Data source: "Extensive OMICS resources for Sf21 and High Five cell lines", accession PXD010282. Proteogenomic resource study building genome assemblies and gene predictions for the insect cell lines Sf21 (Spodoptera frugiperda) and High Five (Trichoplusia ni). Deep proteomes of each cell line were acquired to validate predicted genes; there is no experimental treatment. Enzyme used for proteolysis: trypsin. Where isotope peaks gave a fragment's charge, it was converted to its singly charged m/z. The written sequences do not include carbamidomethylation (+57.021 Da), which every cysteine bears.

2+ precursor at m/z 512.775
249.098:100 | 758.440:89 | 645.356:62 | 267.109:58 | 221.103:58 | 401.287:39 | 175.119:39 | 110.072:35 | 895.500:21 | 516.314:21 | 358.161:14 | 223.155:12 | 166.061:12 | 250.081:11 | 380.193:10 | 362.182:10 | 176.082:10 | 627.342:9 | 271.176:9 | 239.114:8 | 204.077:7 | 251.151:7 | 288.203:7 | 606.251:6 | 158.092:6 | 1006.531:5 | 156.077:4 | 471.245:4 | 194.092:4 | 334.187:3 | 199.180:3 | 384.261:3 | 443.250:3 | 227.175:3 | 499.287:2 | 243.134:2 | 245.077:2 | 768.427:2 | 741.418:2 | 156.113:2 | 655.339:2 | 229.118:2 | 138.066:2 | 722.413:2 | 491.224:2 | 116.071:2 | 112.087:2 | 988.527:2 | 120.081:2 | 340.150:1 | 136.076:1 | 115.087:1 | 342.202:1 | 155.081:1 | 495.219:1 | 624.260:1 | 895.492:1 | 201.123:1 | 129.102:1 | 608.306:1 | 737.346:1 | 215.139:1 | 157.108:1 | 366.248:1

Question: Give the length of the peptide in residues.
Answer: Residues: 8.

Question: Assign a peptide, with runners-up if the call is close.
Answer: EHIEDLLR
How sure: 99%
Could also be: none

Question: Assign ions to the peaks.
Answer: y1 = 175.119 | y2 = 288.203 | y3 = 401.287 | y4 = 516.314 | y5 = 645.356 | y6 = 758.440 | y7 = 895.500 | b2 = 267.109 | b3 = 380.193 | b5 = 624.260 | b6 = 737.346 | y1-H2O = 157.108 | y1-NH3 = 158.092 | y2-NH3 = 271.176 | y3-NH3 = 384.261 | y4-NH3 = 499.287 | y5-H2O = 627.342 | y6-NH3 = 741.418 | b2-H2O = 249.098 | b3-H2O = 362.182 | b4-H2O = 491.224 | b5-H2O = 606.251 | a2 = 239.114 | int(LL-CO) = 199.180 | int(DL-CO) = 201.123 | int(IE-CO) = 215.139 | int(HI-CO) = 223.155 | int(LL) = 227.175 | int(DL) = 229.118 | int(IE) = 243.134 | int(ED) = 245.077 | int(HI) = 251.151 | int(IED-H2O) = 340.150 | int(DLL) = 342.202 | int(IED) = 358.161 | int(IEDL) = 471.245 | int(HIED) = 495.219 | immonium H = 110.072 | immonium R-NH3 = 112.087

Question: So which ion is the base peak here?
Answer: m/z 249.098 = b2-H2O; the first 2 residues (EH), charge 1+ after loss of water.

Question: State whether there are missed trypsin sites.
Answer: No.

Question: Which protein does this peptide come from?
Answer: COP9 signalosome complex subunit 2 (LOC118275954, A0A2H1W8R0, Spodoptera frugiperda), residues 346 to 353; the same sequence is also encoded elsewhere (other genes: 1).

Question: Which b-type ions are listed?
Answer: b2, b3, b5 and b6.